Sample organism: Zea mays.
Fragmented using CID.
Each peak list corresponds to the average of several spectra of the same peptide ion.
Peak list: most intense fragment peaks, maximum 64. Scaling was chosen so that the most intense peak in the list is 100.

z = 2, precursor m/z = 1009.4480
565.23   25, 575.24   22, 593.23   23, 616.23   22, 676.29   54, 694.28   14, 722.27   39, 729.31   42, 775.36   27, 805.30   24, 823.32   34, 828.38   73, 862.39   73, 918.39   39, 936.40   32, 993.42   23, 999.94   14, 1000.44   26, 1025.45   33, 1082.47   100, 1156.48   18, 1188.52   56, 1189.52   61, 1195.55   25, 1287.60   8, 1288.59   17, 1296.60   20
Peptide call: DFSGWETLGYSVTNNDGR (confidence 0.99)
Calculated monoisotopic mass: 2016.8813 Da
Backbone bonds with an ion: 9 of 17
Residues whose order the peaks leave open: D1-W5, N14-R18
Peak identities:
  565.23 a5
  575.24 y5
  593.23 b5
  676.29 y6
  694.28 a6
  722.27 b6
  775.36 y7
  805.30 b7-H2O
  823.32 b7
  862.39 y8
  918.39 b8-H2O
  936.40 b8
  993.42 b9
  1025.45 y9
  1082.47 y10
  1156.48 b10
  1195.55 y11
  1296.60 y12